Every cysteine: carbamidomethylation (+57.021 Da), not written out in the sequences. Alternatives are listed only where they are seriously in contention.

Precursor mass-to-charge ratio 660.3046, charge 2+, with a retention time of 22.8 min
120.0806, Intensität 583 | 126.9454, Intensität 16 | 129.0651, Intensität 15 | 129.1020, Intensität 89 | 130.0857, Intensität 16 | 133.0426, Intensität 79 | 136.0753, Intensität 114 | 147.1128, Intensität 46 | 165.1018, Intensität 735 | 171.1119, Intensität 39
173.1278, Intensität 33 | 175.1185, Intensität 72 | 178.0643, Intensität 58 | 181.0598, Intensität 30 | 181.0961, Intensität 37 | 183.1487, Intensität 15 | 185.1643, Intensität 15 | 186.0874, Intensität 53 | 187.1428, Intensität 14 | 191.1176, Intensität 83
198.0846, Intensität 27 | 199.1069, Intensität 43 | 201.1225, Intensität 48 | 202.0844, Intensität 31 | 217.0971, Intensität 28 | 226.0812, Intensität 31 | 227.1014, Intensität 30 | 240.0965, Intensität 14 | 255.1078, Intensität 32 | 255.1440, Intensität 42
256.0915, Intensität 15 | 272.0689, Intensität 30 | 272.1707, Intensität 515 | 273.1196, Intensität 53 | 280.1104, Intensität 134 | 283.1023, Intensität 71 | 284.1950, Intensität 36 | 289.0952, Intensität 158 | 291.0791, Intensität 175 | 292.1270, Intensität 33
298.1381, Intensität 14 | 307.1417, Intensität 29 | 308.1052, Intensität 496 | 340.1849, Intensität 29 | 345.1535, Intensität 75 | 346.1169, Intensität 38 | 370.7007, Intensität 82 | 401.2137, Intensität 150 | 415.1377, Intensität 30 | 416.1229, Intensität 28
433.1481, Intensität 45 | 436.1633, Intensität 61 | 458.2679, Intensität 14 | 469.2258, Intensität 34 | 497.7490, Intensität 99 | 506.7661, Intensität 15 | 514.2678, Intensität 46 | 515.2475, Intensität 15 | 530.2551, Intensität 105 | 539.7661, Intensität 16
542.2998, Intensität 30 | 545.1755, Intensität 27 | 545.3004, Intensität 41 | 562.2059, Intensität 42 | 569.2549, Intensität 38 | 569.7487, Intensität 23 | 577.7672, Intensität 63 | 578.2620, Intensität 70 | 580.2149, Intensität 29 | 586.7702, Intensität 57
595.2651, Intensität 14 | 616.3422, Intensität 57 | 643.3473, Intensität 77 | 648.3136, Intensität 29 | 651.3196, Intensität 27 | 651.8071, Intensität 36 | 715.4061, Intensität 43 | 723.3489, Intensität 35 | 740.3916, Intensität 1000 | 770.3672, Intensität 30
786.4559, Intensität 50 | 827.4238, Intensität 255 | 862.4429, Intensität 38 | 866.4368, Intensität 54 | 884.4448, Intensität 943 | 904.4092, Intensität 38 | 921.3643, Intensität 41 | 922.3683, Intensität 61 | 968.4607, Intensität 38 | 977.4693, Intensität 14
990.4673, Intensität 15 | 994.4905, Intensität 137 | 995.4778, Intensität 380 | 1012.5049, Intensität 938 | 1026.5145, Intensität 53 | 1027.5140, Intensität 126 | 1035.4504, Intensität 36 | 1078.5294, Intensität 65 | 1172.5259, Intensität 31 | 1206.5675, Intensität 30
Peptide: FCQGSPLEEPR [99%]
Formula: C56H86N16O19S
Calculated monoisotopic mass: 1318.5976 Da
Explained intensity: 68%
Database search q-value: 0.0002
Precursor neutral mass: 1318.595 Da
Order not fixed by the main ion series: P6-L7
Fragment assignments:
* 120.0806 = immonium F
* 133.0426 = immonium C(cam)
* 175.1185 = y1
* 186.0874 = internal QG
* 199.1069 = internal EP-CO
* 227.1014 = internal EP
* 255.1078 = internal QGS-H2O
* 255.1440 = y2-NH3
* 272.1707 = y2
* 273.1196 = internal QGS
* 280.1104 = a2
* 289.0952 = internal CQ
* 308.1052 = b2
* 340.1849 = internal PLE
* 346.1169 = internal CQG
* 370.7007 = y6^2+
* 401.2137 = y3
* 433.1481 = internal CQGS
* 436.1633 = b3
* 469.2258 = internal PLEE
* 497.7490 = y9-H2O^2+
* 530.2551 = y4
* 562.2059 = b5-H2O
* 577.7672 = y10-H2O^2+
* 578.2620 = y10-NH3^2+
* 580.2149 = b5
* 586.7702 = y10^2+
* 740.3916 = y6
* 827.4238 = y7
* 866.4368 = y8-H2O
* 884.4448 = y8
* 994.4905 = y9-H2O
* 995.4778 = y9-NH3
* 1012.5049 = y9
* 1172.5259 = y10
Probably mixed in: KEGEAPASPTPEAVASPVSR [z=3] - y4 458.2679, b5 515.2475, y5 545.3004, y6 616.3422, y7 715.4061, b8 770.3672, b10 968.4607

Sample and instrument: Cleavage enzyme: trypsin. Fragmented using HCD.